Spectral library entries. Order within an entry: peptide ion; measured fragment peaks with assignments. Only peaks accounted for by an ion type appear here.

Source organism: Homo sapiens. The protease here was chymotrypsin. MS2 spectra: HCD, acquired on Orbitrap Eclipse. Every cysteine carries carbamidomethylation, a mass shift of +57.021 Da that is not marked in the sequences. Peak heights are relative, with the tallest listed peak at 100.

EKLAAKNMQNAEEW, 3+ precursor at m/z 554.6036
159.092 ... 68 = imm. W
187.087 ... 9 = y1-H2O
205.097 ... 100 = y1
240.134 ... 63 = b2-H2O
258.145 ... 16 = b2
315.129 ... 7 = int NAE
316.129 ... 60 = y2-H2O
353.219 ... 15 = b3-H2O
371.229 ... 29 = b3
424.256 ... 13 = b4-H2O
442.266 ... 11 = b4
495.290 ... 14 = b5-H2O
507.773 ... 6 = b9^2
513.300 ... 7 = b5
556.282 ... 6 = b10-NH3^2
564.794 ... 8 = b10^2
591.305 ... 6 = b11-H2O^2
591.803 ... 8 = b11-NH3^2
600.310 ... 10 = b11^2
664.830 ... 7 = b12^2
758.363 ... 8 = y13-NH3^2
886.471 ... 7 = b8
997.512 ... 7 = b9-NH3
1014.531 ... 9 = b9
How sure: high

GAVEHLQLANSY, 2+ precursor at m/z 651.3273
136.075 ... 55 = imm. Y
174.087 ... 16 = int NS-CO
182.081 ... 80 = y1
185.128 ... 13 = int LA
186.087 ... 13 = int AN
200.138 ... 12 = a3
202.082 ... 32 = int NS
228.134 ... 25 = b3
242.150 ... 20 = int LQ
251.102 ... 22 = y2-H2O
251.150 ... 10 = int HL
269.113 ... 80 = y2
273.120 ... 12 = int ANS
365.146 ... 18 = y3-H2O
366.131 ... 25 = y3-NH3
368.194 ... 10 = b7^2
383.156 ... 10 = y3
466.241 ... 20 = a5
494.237 ... 37 = b5
560.794 ... 10 = b11^2
579.327 ... 25 = a6
607.321 ... 65 = b6
718.359 ... 12 = b7-NH3
735.379 ... 100 = b7
820.464 ... 18 = a8
831.438 ... 9 = b8-NH3
848.464 ... 81 = b8
891.501 ... 12 = a9
919.499 ... 77 = b9
1033.544 ... 30 = b10
How sure: high

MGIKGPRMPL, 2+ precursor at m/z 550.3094
132.101 ... 6 = y1
189.068 ... 13 = b2
229.153 ... 13 = y2
302.152 ... 6 = b3
370.713 ... 5 = b7^2
391.223 ... 9 = y7-NH3^2
399.735 ... 23 = y7^2
456.275 ... 6 = y8^2
484.787 ... 14 = y9^2
613.349 ... 20 = y5
670.370 ... 100 = y6
798.464 ... 48 = y7
871.451 ... 6 = b8
968.570 ... 13 = y9
How sure: high